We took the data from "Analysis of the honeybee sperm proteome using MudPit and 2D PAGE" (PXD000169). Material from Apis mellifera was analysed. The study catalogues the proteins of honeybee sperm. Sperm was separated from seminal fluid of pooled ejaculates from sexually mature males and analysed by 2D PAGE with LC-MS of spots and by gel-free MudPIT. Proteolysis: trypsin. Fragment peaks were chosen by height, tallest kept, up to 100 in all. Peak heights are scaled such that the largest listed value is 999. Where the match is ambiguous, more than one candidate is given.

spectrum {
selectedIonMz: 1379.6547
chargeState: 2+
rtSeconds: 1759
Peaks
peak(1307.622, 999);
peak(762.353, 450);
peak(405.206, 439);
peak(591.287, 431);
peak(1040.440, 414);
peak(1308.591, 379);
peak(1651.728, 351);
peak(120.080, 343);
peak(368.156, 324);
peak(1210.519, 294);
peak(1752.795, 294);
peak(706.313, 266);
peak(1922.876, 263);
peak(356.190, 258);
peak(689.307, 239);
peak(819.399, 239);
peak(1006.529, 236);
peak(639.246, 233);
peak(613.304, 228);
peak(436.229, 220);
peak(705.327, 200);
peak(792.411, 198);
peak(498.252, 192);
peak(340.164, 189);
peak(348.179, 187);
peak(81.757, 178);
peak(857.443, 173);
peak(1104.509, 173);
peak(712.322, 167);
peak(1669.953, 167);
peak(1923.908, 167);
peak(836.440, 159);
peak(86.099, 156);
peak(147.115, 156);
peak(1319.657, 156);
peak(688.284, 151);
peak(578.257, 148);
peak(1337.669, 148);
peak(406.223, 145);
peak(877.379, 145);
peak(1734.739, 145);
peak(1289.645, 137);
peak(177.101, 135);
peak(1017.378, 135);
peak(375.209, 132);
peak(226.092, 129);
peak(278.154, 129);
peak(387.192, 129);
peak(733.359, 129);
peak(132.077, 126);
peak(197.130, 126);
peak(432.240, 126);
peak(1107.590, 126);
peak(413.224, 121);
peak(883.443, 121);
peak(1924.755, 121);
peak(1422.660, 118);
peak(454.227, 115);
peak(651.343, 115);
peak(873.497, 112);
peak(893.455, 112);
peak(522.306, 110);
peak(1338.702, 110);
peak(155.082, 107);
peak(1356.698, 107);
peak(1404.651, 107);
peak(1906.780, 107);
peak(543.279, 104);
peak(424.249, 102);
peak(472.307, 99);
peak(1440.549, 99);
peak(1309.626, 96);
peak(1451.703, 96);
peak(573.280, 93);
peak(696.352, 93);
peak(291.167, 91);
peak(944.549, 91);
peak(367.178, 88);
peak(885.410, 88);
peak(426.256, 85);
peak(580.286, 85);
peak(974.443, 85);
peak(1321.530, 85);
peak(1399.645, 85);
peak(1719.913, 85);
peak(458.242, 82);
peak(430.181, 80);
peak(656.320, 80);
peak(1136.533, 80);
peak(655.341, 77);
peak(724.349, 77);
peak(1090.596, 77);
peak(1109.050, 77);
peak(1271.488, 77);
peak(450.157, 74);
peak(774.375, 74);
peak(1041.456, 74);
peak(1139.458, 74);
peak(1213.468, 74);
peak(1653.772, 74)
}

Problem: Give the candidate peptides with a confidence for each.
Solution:
1. YGFLNQLGLTTENPGLYDGNWGGSGK | confident

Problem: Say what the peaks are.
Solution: 1307.622 (y13), 762.353 (y8), 405.206 (y5), 591.287 (y6), 1040.440 (y10), 1651.728 (y16), 120.080 (Imm-F), 368.156 (b3), 1210.519 (y12), 1752.795 (y17), 706.313 (b6-NH3), 1922.876 (y19), 356.190 (int. LNQ), 819.399 (b7-NH3), 1006.529 (b9), 705.327 (y7), 340.164 (a3), 348.179 (y4), 1923.908 (y19+i), 836.440 (b7), 86.099 (Imm-L/I), 147.115 (y1), 1319.657 (b12-H2O), 688.284 (y7-NH3), 578.257 (b5-NH3), 1337.669 (b12), 877.379 (y9), 1734.739 (y17-H2O), 1289.645 (y25-NH3^2), 387.192 (y5-H2O), 1107.590 (b10), 893.455 (b8), 155.082 (int. PG), 1404.651 (y14-NH3), 1451.703 (b13), 573.280 (y6-H2O), 291.167 (y3), 1136.533 (y11-NH3), 450.157 (int. YDGN), 1041.456 (y10+i)